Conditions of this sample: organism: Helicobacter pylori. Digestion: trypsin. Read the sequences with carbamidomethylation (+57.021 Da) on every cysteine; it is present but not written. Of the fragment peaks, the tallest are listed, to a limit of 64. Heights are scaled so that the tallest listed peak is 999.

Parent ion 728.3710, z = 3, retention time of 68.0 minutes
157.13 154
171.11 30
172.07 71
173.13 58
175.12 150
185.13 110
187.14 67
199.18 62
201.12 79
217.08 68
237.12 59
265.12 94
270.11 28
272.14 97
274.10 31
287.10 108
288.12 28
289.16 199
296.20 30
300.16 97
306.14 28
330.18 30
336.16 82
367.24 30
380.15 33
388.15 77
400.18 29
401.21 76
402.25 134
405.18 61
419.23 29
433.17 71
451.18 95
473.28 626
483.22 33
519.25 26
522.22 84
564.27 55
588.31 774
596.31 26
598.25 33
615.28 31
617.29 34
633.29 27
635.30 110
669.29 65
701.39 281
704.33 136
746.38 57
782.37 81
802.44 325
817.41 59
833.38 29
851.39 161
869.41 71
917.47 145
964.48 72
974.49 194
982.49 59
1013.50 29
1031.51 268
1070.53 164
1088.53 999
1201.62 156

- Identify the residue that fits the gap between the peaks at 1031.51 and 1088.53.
  Peak-to-peak difference 57.02; matches glycine (G), residue mass 57.02.

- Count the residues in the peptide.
  A total of 21 residues.

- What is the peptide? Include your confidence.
  1. IADTYAFSLIGGGDTIDAINR | almost certain

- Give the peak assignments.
  - 1088.53: y11
- 588.31: y5
- 473.28: y4
- 802.44: y7
- 701.39: y6
- 1031.51: y10
- 289.16: y2
- 974.49: y9
- 1070.53: y11-H2O
- 851.39: b8-H2O
- 1201.62: y12
- 157.13: a2
- 175.12: y1
- 917.47: y8
- 402.25: y3
- 185.13: b2
- 635.30: b6
- 287.10: int. GGGD
- 272.14: y2-NH3
- 300.16: b3
- 451.18: int. ADTY
- 265.12: int. TY
- 336.16: int. TYA
- 782.37: b7
- 201.12: int. SL
- 401.21: b4
- 964.48: b9-H2O
- 172.07: int. GGG
- 869.41: b8
- 217.08: int. DT
- 237.12: int. TY-CO
- 982.49: b9
- 173.13: int. SL-CO
- 564.27: b5
- 617.29: b6-H2O
- 483.22: int. TYAF
- 380.15: int. DTY
- 274.10: int. GDT
- 171.11: int. IG
- 419.23: int. AFSL
- 1013.50: y10-H2O
- 270.11: int. ADT-H2O
- 288.12: int. ADT
- 306.14: int. AFS

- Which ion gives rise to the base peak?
  m/z 1088.53 is due to y11, that is, the last 11 residues (GGGDTIDAINR), charge 1+.

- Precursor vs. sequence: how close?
  Calculation gives m/z 728.3708, hence an error of +0.3 ppm.

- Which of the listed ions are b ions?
  b2, b3, b4, b5, b6, b7, b8 and b9.

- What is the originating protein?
  Phosphoglycerate kinase (pgk, P56154, Helicobacter pylori), residues 346 to 366.